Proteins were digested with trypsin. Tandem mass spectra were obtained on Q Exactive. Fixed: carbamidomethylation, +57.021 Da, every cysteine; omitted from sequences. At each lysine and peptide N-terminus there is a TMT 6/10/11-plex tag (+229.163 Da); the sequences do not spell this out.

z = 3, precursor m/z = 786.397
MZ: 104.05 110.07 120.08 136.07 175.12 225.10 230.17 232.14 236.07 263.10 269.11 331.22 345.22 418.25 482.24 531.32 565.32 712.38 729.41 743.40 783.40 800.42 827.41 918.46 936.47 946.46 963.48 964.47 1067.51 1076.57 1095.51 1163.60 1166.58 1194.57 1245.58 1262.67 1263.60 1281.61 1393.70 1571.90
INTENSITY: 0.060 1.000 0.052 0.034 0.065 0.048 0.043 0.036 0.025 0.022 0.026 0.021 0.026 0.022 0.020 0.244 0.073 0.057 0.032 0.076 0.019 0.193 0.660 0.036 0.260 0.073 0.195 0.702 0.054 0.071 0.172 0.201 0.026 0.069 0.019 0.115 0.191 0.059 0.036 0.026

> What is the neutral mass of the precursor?
2356.169 Da, found by subtracting 1.00728 from the m/z and multiplying the difference by 3.

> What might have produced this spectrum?
  TSFFDHMVSLYGPDSVIGR | 0.99

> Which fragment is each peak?
104.05 = imm. M | 110.07 = imm. H | 120.08 = imm. F | 136.07 = imm. Y | 175.12 = y1 | 230.17 = cleaved tag | 232.14 = y2 | 263.10 = int(FD) | 269.11 = int(HM) | 331.22 = b1 | 345.22 = y3 | 418.25 = b2 | 531.32 = y5 | 565.32 = b3 | 712.38 = b4 | 743.40 = y7 | 783.40 = y8-NH3 | 800.42 = y8 | 827.41 = b5 | 936.47 = a6 | 946.46 = b6-H2O | 963.48 = y9 | 964.47 = b6 | 1067.51 = a7 | 1076.57 = y10 | 1095.51 = b7 | 1163.60 = y11 | 1166.58 = a8 | 1194.57 = b8 | 1262.67 = y12 | 1263.60 = b9-H2O | 1281.61 = b9 | 1393.70 = y13

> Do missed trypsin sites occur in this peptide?
No missed cleavages.

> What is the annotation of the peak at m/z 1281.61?
Peak at m/z 1281.61, assigned b9: the first 9 residues (TSFFDHMVS), charge 1+.

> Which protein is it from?
Superoxide dismutase copper/zinc binding domain-containing protein (NEMVEDRAFT_v1g3582, A7RX84), residues 69 to 87.

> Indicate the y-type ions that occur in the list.
y1, y2, y3, y5, y7, y8, y9, y10, y11, y12 and y13.